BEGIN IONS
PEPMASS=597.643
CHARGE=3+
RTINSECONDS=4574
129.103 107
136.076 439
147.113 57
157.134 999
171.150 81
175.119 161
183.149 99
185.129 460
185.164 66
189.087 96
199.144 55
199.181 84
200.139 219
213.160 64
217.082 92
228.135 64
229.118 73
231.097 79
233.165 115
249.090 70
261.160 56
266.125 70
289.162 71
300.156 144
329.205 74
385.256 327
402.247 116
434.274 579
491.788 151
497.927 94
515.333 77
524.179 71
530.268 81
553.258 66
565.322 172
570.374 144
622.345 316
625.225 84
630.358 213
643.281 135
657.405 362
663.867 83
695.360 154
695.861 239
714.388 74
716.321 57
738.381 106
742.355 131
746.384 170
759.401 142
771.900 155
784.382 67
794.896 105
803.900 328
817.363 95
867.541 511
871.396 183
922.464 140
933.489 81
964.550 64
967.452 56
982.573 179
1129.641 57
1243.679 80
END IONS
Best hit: ALDTM[Oxidation]NFDPLSGKPIR, 0.99
Mods: oxidation on M5 | Molecular formula: C78H127N21O25S | Matched intensity: 63% | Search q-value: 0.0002 | Organism: Pristionchus pacificus | Residues whose order the peaks leave open: A1-L2, P9-L10, G12-K13, P14-I15
Ion assignments: 157.134 a2 | 175.119 y1 | 185.129 b2 | 189.087 internal DT-CO | 217.082 internal DT | 229.118 internal LD | 249.090 internal TM[Oxidation] | 300.156 b3 | 329.205 y6++ | 385.256 y3 | 434.274 y8++ | 491.788 y9++ | 497.927 y13+++ | 524.179 internal M[Oxidation]NFD | 565.322 y10++ | 570.374 y5 | 622.345 y11++ | 657.405 y6 | 663.867 y12-CH4SO++ | 695.861 y12++ | 714.388 y13-CH4SO++ | 746.384 y13++ | 771.900 y14-CH4SO++ | 794.896 y14-H2O++ | 803.900 y14++ | 867.541 y8 | 964.550 y9-H2O | 982.573 y9 | 1129.641 y10 | 1243.679 y11

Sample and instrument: Species in the dataset: Caenorhabditis briggsae and Pristionchus pacificus. Gravid adult lysate immunoprecipitation; short SDS-PAGE run, in-gel trypsin digestion, StageTip desalting; nano-LC C18 94 min gradient on Q Exactive Plus, top 10 data-dependent acquisition, label-free quantification with MaxQuant. Recorded for this sample: material: whole animals (gravid adults); genotype: wild type; treatment: IgG control (rabbit IgG); time: adult; extract: immunoprecipitation. For digestion, trypsin was used. How were the spectra acquired? On Q Exactive Plus, using HCD.